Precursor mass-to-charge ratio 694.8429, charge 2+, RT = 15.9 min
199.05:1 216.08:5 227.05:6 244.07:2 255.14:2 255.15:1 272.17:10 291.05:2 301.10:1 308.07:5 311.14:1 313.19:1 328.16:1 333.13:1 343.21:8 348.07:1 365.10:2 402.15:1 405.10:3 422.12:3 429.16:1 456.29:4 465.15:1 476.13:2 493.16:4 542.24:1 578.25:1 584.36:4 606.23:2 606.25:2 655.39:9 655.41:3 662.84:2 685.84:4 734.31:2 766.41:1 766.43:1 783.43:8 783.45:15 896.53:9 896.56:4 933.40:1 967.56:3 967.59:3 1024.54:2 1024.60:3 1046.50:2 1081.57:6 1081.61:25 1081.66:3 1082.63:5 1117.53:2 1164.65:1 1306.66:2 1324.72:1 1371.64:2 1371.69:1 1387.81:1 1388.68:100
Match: C(cam)M(ox)GGAIQAQLAPR
Confidence: high
Not ruled out: nothing close
Elemental formula: C56H97N19O18S2 | Monoisotopic mass: 1387.6700 Da | Matched intensity: 73% | Backbone bonds with an ion: 10 of 12 | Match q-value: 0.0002
Peak assignments:
199.05 1 none
216.08 5 none
227.05 6 none
244.07 2 none
255.14 2 y2-NH3
255.15 1 none
272.17 10 y2
291.05 2 none
301.10 1 none
308.07 5 b2
311.14 1 none
313.19 1 none
328.16 1 internal QAQ
333.13 1 none
343.21 8 y3
348.07 1 none
365.10 2 b3
402.15 1 none
405.10 3 none
422.12 3 b4
429.16 1 none
456.29 4 y4
465.15 1 none
476.13 2 none
493.16 4 b5
542.24 1 b6-CH4SO
578.25 1 none
584.36 4 y5
606.23 2 b6
606.25 2 none
655.39 9 y6
655.41 3 none
662.84 2 none
685.84 4 parent-H2O^2+
734.31 2 b7
766.41 1 none
766.43 1 y7-NH3
783.43 8 none
783.45 15 y7
896.53 9 y8
896.56 4 none
933.40 1 b9
967.56 3 y9
967.59 3 none
1024.54 2 none
1024.60 3 y10
1046.50 2 none
1081.57 6 none
1081.61 25 y11
1081.66 3 none
1082.63 5 none
1117.53 2 b11
1164.65 1 y12-CH4SO
1306.66 2 none
1324.72 1 none
1371.64 2 none
1371.69 1 none
1387.81 1 none
1388.68 100 parent

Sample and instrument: The sample: organism: Mycobacterium bovis BCG; medium: Sauton medium; extract: SDS-PAGE gel band, in-gel trypsin digest. Peptides were produced with trypsin as the protease. The spectra were recorded on TripleTOF 5600.